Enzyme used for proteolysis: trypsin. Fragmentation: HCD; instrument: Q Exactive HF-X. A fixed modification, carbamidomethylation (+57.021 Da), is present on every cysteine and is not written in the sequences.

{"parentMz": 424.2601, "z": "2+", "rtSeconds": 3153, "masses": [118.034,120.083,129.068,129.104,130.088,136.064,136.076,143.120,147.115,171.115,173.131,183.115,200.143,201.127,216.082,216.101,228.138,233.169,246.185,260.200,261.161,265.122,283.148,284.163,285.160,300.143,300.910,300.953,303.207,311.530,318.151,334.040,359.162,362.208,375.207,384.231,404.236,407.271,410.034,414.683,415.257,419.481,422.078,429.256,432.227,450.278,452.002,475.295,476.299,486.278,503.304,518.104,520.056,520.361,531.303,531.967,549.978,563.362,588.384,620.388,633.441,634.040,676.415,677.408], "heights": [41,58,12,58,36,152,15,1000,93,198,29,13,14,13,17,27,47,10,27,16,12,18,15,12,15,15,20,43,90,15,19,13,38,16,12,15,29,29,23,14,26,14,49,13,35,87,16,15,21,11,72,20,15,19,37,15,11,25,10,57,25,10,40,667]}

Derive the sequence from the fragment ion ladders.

The precursor m/z of 424.2601 at charge 2+ translates to a neutral mass of 846.506 Da.

For the y series, read from the C-terminus and start from water plus a proton (19.018):
y1 147.115: +128.097 = K
y2 246.185: +99.070 = V
y3 303.207: +57.022 = G
y4 450.278: +147.071 = F
y5 563.362: +113.084 = L/I
y6 620.388: +57.026 = G
y7 677.408: +57.020 = G
Interval from the last y ion to the full peptide (MH+): 170.10 = maybe A + V, or G + L/I; order not shown

b ions in order from the N-terminus, measured from a proton (1.007):
b2 171.115: +170.108 = maybe A + V, or G + L/I; order not shown
b3 228.138: +57.023 = G
b4 285.160: +57.022 = G

Reading, N- to C-terminus: [170.108 Da]GGLFGVK (unresolved stretches are given as masses). I and L are not distinguished.

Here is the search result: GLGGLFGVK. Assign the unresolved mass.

170.108: GL, 170.106 by calculation
Whole peptide: calculated 846.496 Da, measured 846.506.

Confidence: 99%
Annotated peaks:
147.115	y1
246.185	y2
303.207	y3
450.278	y4
563.362	y5
620.388	y6
677.408	y7
171.115	b2
228.138	b3
285.160	b4
129.104	y1-18
130.088	y1-17
143.120	a2
200.143	a3
415.257	parent-18^2+
233.169	LF-28 internal
261.161	LF internal
375.207	GGLF internal
120.083	F immonium